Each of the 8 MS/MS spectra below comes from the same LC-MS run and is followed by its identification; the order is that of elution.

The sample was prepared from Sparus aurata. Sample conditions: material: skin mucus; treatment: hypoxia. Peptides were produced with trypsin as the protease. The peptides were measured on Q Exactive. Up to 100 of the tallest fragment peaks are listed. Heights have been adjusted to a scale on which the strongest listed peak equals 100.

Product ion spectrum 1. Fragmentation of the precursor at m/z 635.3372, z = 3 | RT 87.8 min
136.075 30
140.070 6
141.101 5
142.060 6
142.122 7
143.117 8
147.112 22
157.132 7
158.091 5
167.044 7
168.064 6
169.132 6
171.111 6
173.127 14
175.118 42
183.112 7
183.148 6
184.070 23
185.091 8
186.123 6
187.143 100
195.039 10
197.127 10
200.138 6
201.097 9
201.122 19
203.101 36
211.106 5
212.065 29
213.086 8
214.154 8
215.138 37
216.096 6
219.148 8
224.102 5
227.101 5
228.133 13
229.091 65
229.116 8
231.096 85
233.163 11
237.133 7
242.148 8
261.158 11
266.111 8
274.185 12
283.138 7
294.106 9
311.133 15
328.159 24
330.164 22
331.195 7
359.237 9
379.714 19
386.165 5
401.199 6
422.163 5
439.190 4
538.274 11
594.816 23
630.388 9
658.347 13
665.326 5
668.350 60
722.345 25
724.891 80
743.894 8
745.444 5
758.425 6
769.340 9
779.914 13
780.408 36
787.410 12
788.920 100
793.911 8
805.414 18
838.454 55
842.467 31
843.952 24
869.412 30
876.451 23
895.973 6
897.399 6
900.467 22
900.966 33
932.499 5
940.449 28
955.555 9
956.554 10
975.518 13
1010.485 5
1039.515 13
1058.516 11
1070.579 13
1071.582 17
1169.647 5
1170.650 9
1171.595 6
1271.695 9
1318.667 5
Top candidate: NNVQLFLTTDRNEALR
Confidence: confident, 99%
Lower-ranked matches: none
Interpreted peaks: [(175.118, "y1"), (359.237, "y3"), (758.425, "y6"), (379.714, "y6^2"), (538.274, "y9^2"), (594.816, "y10^2"), (668.350, "y11^2"), (724.891, "y12^2"), (788.920, "y13^2"), (838.454, "y14^2"), (229.091, "b2"), (328.159, "b3"), (158.091, "y1-NH3"), (1058.516, "y9-NH3"), (1171.595, "y10-NH3"), (1318.667, "y11-NH3"), (779.914, "y13-H2O^2"), (780.408, "y13-NH3^2"), (212.065, "b2-NH3"), (311.133, "b3-NH3"), (439.190, "b4-NH3"), (201.097, "a2")]

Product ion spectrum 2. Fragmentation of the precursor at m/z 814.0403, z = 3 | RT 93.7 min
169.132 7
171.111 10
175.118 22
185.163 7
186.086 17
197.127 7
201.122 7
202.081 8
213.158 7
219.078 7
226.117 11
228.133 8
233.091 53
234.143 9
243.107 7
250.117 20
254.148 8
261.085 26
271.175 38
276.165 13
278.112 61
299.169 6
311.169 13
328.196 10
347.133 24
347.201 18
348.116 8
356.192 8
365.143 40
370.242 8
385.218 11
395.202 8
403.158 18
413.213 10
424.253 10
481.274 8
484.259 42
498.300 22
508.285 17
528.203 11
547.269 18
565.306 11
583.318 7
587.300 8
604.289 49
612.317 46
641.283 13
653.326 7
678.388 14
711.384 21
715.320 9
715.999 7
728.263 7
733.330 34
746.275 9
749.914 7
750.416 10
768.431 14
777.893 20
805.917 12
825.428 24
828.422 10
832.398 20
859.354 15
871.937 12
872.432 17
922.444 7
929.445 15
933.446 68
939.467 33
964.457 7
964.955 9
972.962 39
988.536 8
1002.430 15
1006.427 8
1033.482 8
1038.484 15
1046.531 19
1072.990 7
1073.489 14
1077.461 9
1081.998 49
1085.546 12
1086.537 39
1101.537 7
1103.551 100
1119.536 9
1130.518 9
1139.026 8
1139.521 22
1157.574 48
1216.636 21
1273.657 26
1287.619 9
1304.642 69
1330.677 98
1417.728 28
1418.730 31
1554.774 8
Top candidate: YNSMSDSTHLFAFNNVQHATR
Confidence: confident, 99%
Lower-ranked matches: none
Interpreted peaks: [(175.118, "y1"), (276.165, "y2"), (347.201, "y3"), (484.259, "y4"), (612.317, "y5"), (711.384, "y6"), (356.192, "y6^2"), (825.428, "y7"), (413.213, "y7^2"), (939.467, "y8"), (1086.537, "y9"), (1157.574, "y10"), (1304.642, "y11"), (1417.728, "y12"), (1554.774, "y13"), (777.893, "y13^2"), (828.422, "y14^2"), (871.937, "y15^2"), (929.445, "y16^2"), (972.962, "y17^2"), (1038.484, "y18^2"), (1081.998, "y19^2"), (1139.026, "y20^2"), (278.112, "b2"), (365.143, "b3"), (922.444, "y8-NH3"), (1287.619, "y11-NH3"), (964.457, "y17-NH3^2"), (1072.990, "y19-H2O^2"), (1073.489, "y19-NH3^2"), (261.085, "b2-NH3"), (347.133, "b3-H2O"), (348.116, "b3-NH3"), (250.117, "a2"), (202.081, "internal-NS"), (219.078, "internal-SM"), (228.133, "internal-VQ"), (872.432, "y15^2 M+1"), (964.955, "y17-NH3^2 M+1"), (1139.521, "y20^2 M+1"), (1418.730, "y12 M+1")]

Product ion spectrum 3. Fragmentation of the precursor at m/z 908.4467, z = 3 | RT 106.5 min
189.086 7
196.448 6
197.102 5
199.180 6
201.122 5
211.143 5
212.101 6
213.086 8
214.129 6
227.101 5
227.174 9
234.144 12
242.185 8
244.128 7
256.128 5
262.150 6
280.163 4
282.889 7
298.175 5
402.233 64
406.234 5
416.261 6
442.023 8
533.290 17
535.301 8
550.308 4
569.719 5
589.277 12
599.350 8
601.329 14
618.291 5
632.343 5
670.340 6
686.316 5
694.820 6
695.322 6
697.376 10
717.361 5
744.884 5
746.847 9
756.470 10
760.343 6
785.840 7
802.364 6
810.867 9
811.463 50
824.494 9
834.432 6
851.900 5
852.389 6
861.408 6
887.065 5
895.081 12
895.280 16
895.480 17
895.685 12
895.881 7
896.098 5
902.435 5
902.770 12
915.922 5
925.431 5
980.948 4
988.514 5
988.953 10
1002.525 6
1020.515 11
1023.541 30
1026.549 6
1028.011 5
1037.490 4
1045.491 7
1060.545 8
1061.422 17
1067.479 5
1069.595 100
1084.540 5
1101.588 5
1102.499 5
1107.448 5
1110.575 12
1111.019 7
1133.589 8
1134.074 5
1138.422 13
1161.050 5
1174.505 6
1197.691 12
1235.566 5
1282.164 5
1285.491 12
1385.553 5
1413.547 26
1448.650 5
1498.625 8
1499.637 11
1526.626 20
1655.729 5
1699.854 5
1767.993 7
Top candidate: DTDQYERDDFQIKPTDNLILAGR
Confidence: fairly confident, 90%
Lower-ranked matches: none
Interpreted peaks: [(416.261, "y4"), (756.470, "y7"), (1069.595, "y10"), (535.301, "y10^2"), (1197.691, "y11"), (599.350, "y11^2"), (1138.422, "b9"), (569.719, "b9^2"), (1285.491, "b10"), (1413.547, "b11"), (1526.626, "b12"), (214.129, "y2-H2O"), (189.086, "a2"), (1385.553, "a11"), (902.435, "parent-H2O^3"), (902.770, "parent-NH3^3")]
Likely interfering peptide: ASPSLVLRPSQSC[Carbamidomethyl]NLSPDPLPIESR, 3+, precursor 907.48. Ions: b3 256.128, y2 262.150, y5 601.329, y7 811.463, b8 824.494, y9 1023.541, y10 1110.575

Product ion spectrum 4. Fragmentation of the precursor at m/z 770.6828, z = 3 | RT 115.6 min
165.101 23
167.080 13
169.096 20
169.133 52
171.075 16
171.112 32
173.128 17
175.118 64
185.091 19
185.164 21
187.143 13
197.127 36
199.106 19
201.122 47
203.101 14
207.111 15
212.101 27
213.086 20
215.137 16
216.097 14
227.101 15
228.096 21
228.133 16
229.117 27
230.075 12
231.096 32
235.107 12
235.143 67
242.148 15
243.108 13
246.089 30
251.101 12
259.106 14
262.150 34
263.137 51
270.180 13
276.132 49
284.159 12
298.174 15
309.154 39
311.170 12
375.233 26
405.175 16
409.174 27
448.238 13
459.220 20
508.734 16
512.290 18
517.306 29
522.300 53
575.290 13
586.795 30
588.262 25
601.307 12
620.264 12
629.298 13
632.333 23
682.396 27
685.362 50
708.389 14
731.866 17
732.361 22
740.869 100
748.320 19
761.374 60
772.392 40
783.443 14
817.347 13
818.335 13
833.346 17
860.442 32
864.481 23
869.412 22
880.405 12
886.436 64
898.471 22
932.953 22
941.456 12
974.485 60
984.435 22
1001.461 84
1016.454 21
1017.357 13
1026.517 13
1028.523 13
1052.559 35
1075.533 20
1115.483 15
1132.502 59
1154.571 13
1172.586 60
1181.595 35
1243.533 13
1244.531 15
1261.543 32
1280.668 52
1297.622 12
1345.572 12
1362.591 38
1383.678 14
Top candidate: FQETNQSLTEMDNSYFLSR
Confidence: confident, 99%
Lower-ranked matches: none
Interpreted peaks: [(175.118, "y1"), (262.150, "y2"), (375.233, "y3"), (522.300, "y4"), (685.362, "y5"), (772.392, "y6"), (886.436, "y7"), (1001.461, "y8"), (1132.502, "y9"), (1261.543, "y10"), (1362.591, "y11"), (276.132, "b2"), (405.175, "b3"), (620.264, "b5"), (748.320, "b6"), (869.412, "y7-NH3"), (984.435, "y8-NH3"), (1115.483, "y9-NH3"), (1243.533, "y10-H2O"), (1345.572, "y11-NH3"), (259.106, "b2-NH3"), (817.347, "b7-H2O"), (1244.531, "y10-H2O M+1")]
Likely interfering peptide: YSLAGHPSQNQLHFSLTPAQDTGLTVHR, 4+, precursor 769.64. Ions: b2 251.101, y4 512.290, b6 629.298, y6 682.396, y7 783.443, y8 898.471

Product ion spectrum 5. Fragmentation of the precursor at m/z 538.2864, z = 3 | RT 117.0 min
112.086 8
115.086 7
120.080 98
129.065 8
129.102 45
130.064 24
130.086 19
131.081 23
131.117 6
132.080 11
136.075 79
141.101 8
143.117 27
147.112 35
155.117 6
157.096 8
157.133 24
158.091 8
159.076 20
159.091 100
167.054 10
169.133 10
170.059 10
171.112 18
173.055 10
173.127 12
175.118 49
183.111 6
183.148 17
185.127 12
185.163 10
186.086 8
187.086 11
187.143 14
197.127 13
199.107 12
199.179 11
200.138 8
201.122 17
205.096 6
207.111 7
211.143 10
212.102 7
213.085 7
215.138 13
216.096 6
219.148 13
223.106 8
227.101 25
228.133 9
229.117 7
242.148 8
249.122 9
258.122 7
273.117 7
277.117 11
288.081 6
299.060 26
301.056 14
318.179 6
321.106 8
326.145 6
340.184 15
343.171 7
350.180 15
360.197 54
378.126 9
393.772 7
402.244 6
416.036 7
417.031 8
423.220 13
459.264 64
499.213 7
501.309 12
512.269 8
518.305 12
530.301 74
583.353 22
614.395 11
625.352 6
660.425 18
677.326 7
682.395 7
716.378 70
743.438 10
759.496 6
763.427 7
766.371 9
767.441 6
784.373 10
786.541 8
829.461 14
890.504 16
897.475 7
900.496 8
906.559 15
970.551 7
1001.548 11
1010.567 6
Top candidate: SANPELTAIWAVGQR
Confidence: confident, 99%
Lower-ranked matches: none
Interpreted peaks: [(175.118, "y1"), (360.197, "y3"), (459.264, "y4"), (530.301, "y5"), (716.378, "y6"), (829.461, "y7"), (900.496, "y8"), (1001.548, "y9"), (159.076, "b2"), (273.117, "b3"), (499.213, "b5"), (784.373, "b8"), (158.091, "y1-NH3"), (343.171, "y3-NH3"), (350.180, "y6-NH3^2"), (766.371, "b8-H2O"), (131.081, "a2"), (228.133, "internal-AVG"), (340.184, "internal-PEL"), (512.269, "internal-PELTA"), (625.352, "internal-PELTAI"), (112.086, "immonium R-NH3"), (159.091, "immonium W")]

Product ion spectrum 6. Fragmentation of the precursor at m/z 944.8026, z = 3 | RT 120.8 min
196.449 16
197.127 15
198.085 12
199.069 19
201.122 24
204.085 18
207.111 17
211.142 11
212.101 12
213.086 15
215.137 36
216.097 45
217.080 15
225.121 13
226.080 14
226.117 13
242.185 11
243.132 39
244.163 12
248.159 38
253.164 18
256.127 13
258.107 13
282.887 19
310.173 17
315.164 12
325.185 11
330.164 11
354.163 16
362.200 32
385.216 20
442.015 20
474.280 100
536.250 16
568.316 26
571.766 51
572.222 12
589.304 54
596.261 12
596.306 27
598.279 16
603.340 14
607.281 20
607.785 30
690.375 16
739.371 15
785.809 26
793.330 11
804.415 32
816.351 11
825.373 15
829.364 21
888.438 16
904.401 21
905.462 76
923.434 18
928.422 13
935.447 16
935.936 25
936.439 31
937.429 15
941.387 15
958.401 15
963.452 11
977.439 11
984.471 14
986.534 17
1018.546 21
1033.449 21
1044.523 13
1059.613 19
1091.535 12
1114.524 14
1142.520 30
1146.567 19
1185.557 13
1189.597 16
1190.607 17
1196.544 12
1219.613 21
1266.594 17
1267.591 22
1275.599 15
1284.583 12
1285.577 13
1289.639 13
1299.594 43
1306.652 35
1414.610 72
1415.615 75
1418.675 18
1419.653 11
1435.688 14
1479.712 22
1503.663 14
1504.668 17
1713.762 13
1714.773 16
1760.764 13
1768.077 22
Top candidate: ELESQNQELAAALESSNLTNSQLNTK
Confidence: confident, 99%
Lower-ranked matches: none
Interpreted peaks: [(248.159, "y2"), (362.200, "y3"), (603.340, "y5"), (690.375, "y6"), (804.415, "y7"), (905.462, "y8"), (1018.546, "y9"), (1219.613, "y11"), (1306.652, "y12"), (1435.688, "y13"), (243.132, "b2"), (829.364, "b7"), (958.401, "b8"), (1142.520, "b10"), (1284.583, "b12"), (888.438, "y8-NH3"), (1418.675, "y13-NH3"), (225.121, "b2-H2O"), (354.163, "b3-H2O"), (941.387, "b8-NH3"), (1196.544, "b11-NH3"), (1266.594, "b12-H2O"), (215.137, "a2"), (1114.524, "a10"), (315.164, "internal-SNL"), (330.164, "internal-LES"), (1267.591, "b12-H2O M+1"), (1285.577, "b12 M+1")]

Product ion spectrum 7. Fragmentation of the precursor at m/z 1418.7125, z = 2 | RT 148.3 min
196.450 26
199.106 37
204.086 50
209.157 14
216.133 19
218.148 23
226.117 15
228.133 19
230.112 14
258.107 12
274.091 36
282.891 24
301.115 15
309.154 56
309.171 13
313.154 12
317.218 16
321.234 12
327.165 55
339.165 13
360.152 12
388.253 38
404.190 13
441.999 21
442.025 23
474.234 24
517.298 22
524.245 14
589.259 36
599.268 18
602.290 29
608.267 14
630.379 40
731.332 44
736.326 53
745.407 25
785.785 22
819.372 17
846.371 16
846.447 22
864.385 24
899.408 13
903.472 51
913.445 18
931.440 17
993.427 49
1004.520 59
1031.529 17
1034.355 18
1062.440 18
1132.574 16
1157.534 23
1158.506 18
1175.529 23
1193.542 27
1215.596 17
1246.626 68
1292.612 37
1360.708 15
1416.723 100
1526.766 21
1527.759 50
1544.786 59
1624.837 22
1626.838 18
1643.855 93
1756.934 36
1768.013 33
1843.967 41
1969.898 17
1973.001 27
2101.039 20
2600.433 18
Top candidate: FDPTQFQESIVQGLNQTGTDLEAVAK
Confidence: fairly confident, 90%
Lower-ranked matches: none
Interpreted peaks: [(218.148, "y2"), (317.218, "y3"), (388.253, "y4"), (517.298, "y5"), (630.379, "y6"), (745.407, "y7"), (846.447, "y8"), (903.472, "y9"), (1004.520, "y10"), (1132.574, "y11"), (1246.626, "y12"), (1416.723, "y14"), (1544.786, "y15"), (1643.855, "y16"), (1756.934, "y17"), (1843.967, "y18"), (1973.001, "y19"), (2101.039, "y20"), (360.152, "b3"), (589.259, "b5"), (736.326, "b6"), (864.385, "b7"), (993.427, "b8"), (1193.542, "b10"), (1292.612, "b11"), (1526.766, "y15-H2O"), (1527.759, "y15-NH3"), (1626.838, "y16-NH3"), (846.371, "b7-H2O"), (1062.440, "b9-H2O"), (1175.529, "b10-H2O"), (199.106, "internal-PT"), (228.133, "internal-VQ"), (230.112, "internal-TQ"), (258.107, "internal-QE"), (309.154, "internal-PTQ-H2O"), (327.165, "internal-PTQ"), (404.190, "internal-QFQ"), (474.234, "internal-PTQF"), (602.290, "internal-PTQFQ"), (731.332, "internal-PTQFQE")]

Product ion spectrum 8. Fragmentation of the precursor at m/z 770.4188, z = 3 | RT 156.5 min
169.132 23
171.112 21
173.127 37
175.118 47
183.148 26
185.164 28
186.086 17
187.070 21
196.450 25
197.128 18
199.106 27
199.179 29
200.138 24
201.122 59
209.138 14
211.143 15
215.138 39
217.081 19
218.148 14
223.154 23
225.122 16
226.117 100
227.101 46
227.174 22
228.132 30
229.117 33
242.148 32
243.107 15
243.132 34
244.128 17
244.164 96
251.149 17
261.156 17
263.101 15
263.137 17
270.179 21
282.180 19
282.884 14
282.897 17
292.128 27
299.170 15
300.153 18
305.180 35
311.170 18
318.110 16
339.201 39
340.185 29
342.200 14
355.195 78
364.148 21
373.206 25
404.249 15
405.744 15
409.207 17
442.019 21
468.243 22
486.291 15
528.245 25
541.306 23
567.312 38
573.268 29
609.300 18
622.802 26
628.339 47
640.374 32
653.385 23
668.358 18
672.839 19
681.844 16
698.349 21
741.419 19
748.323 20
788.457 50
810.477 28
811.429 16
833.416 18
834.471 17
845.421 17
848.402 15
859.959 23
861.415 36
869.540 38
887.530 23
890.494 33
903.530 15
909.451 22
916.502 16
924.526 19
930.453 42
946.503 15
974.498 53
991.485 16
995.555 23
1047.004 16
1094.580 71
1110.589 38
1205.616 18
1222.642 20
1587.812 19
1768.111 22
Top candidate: YPALMDGLLLQGFYQLLEPK
Confidence: fairly confident, 90%
Lower-ranked matches: none
Interpreted peaks: [(244.164, "y2"), (373.206, "y3"), (486.291, "y4"), (890.494, "y7"), (1094.580, "y9"), (1222.642, "y10"), (668.358, "y11^2"), (748.323, "b7"), (861.415, "b8"), (974.498, "b9"), (355.195, "y3-H2O"), (1205.616, "y10-NH3"), (833.416, "a8"), (946.503, "a9")]